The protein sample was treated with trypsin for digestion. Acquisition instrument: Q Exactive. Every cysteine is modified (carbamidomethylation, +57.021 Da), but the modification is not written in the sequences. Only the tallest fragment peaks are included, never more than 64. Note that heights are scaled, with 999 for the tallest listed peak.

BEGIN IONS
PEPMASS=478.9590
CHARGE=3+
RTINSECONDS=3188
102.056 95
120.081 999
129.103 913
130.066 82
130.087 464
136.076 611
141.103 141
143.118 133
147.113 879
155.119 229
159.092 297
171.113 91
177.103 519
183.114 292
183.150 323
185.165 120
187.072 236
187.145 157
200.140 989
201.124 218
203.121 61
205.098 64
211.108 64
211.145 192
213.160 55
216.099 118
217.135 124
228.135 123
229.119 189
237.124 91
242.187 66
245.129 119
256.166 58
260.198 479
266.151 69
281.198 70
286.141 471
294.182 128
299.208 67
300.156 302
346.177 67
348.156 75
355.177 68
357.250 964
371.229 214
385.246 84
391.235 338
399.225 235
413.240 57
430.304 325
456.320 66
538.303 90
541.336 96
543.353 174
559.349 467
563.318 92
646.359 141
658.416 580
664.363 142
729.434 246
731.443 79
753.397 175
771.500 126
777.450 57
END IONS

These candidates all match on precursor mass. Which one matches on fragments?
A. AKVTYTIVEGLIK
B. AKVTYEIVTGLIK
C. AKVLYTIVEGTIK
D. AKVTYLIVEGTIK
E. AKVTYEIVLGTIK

(A)

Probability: 99%
Assigned peaks: y1 = 147.11; y2 = 260.20; y3^2+ = 187.15; y4 = 430.30; y5 = 559.35; y6 = 658.42; y7 = 771.50; b2 = 200.14; b3 = 299.21; b5 = 563.32; b6 = 664.36; b7 = 777.45; y1-H2O = 129.10; y1-NH3 = 130.09; y2-H2O = 242.19; y5-H2O = 541.34; b2-NH3 = 183.11; b3-H2O = 281.20; b3-H2O^2+ = 141.10; b6-H2O = 646.36; int VEG = 286.14; int EGL = 300.16; int IVEG = 399.23; int EGLI = 413.24; imm(E) = 102.06; imm(Y) = 136.08